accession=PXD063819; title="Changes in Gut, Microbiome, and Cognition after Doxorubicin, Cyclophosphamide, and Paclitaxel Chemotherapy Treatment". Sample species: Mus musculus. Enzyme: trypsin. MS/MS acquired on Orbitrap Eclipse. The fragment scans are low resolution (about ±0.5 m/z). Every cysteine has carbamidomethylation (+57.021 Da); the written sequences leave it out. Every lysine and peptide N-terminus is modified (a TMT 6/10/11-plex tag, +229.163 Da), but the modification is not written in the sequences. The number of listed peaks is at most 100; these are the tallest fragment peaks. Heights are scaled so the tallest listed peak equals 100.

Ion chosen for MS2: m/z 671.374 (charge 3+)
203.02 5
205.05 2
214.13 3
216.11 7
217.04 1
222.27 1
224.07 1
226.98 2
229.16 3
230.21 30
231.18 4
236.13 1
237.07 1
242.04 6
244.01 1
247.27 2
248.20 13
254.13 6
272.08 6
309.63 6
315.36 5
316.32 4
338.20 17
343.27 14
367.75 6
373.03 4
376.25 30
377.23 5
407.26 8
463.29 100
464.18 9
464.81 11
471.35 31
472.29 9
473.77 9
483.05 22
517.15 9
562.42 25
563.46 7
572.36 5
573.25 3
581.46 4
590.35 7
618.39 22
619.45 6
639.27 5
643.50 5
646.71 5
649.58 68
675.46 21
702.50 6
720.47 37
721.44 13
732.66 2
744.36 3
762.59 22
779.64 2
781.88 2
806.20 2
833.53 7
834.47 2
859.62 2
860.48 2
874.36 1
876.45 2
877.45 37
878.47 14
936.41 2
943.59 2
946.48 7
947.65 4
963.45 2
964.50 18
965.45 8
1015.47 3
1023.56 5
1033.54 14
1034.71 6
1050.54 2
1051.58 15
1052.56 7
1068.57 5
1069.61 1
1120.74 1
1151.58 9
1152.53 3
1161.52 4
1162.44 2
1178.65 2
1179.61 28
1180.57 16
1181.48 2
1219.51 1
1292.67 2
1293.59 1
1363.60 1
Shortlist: {"IQFGSDSSQLASVSK": 0.99}
PTMs: only the fixed ones
Formula: C82[13C]8H148N20[15N]2O29
Calculated mass: 2011.0992 Da
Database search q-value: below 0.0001
Protein match: Unconventional myosin-VIIb (Myo7b, Q99MZ6)
Residues: 1938-1952
Neutral mass: 2011.100 Da
Order taken from the database: S5-D6
Assigned peaks: 376.25 is y1 | 463.29 is y2 | 562.42 is y3 | 649.58 is y4 | 720.47 is y5 | 833.53 is y6 | 343.27 is b1 | 471.35 is b2 | 618.39 is b3 | 675.46 is b4 | 338.20 is b4(2+) | 877.45 is b6 | 964.50 is b7 | 483.05 is b7(2+) | 1051.58 is b8 | 1179.61 is b9 | 1292.67 is b10 | 702.50 is y5-H2O | 744.36 is b5-H2O | 860.48 is b6-NH3 | 946.48 is b7-H2O | 473.77 is b7-H2O(2+) | 1033.54 is b8-H2O | 581.46 is b9-H2O(2+) | 315.36 is a1 | 1151.58 is a9 | 762.59 is b5 or y13-H2O(2+) | 377.23 is y1 13C | 464.18 is y2 13C | 472.29 is b2 13C | 563.46 is y3 13C | 619.45 is b3 13C | 721.44 is y5 13C | 834.47 is y6 13C | 878.47 is b6 13C | 947.65 is b7-H2O 13C | 965.45 is b7 13C | 1034.71 is b8-H2O 13C | 1052.56 is b8 13C | 1180.57 is b9 13C | 1293.59 is b10 13C